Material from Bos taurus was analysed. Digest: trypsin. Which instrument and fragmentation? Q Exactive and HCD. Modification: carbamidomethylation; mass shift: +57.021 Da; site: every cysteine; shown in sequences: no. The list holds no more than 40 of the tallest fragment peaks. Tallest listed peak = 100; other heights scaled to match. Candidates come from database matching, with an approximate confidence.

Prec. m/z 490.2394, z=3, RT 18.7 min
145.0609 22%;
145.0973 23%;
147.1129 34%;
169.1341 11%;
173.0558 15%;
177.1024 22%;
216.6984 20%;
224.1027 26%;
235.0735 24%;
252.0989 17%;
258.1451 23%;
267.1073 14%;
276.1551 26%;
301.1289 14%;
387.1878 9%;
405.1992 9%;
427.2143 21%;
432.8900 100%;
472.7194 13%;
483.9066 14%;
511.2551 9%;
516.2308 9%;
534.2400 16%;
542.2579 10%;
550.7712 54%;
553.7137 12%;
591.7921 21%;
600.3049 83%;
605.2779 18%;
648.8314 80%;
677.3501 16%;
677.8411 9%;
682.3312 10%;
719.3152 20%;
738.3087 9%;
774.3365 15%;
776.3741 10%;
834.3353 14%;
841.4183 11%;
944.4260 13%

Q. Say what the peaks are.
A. 145.0609 a2; 147.1129 y1; 173.0558 b2; 252.0989 b3-18; 258.1451 y2-18; 276.1551 y2; 387.1878 y3-18; 405.1992 y3; 432.8900 y11^3+; 472.7194 y8^2+; 516.2308 y4-18; 534.2400 y4; 542.2579 y9-17^2+; 550.7712 y9^2+; 591.7921 y10-17^2+; 600.3049 y10^2+; 605.2779 y5; 648.8314 y11^2+; 719.3152 y6; 944.4260 y8

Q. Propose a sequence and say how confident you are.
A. DGPVRPQNAEEEK, 0.99